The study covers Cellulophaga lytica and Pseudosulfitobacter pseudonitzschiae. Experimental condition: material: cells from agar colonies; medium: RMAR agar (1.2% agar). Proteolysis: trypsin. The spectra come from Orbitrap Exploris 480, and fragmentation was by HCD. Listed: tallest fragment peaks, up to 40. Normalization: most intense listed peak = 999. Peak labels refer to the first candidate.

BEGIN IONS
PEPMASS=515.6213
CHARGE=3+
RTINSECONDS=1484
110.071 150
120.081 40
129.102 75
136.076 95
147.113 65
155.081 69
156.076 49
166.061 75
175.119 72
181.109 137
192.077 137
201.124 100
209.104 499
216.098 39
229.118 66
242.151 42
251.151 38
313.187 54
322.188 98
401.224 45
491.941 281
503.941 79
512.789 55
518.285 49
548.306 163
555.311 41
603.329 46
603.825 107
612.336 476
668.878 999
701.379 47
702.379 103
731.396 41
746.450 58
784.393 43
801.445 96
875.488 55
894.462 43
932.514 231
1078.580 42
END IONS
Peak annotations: y1 (175.119), y8^2 (512.789), y9^2 (548.306), y10^2 (612.336), y11^2 (668.878), y12^3 (491.941), b2 (209.104), b3 (322.188), y4-NH3 (518.285), y6-NH3 (731.396), y9-NH3 (1078.580), y10-NH3^2 (603.825), a2 (181.109), int(LQ) (242.151), int(HL) (251.151), int(LQA) (313.187), imm. H (110.071), imm. F (120.081), imm. Y (136.076)
Peptide call: AHLQALYNVGFRR
Confidence: fairly confident, 90%
Mods: none
Formula: C70H109N23O17
Calculated monoisotopic mass: 1543.8372 Da
Mass error: +3.2 ppm
Share of listed intensity explained: 69%
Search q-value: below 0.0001
Source protein: Coproporphyrinogen-III oxidase (Celly_2211, F0RFQ7)
Location: 153-165
Precursor neutral mass: 1543.842 Da
Order taken from the database: L6-R12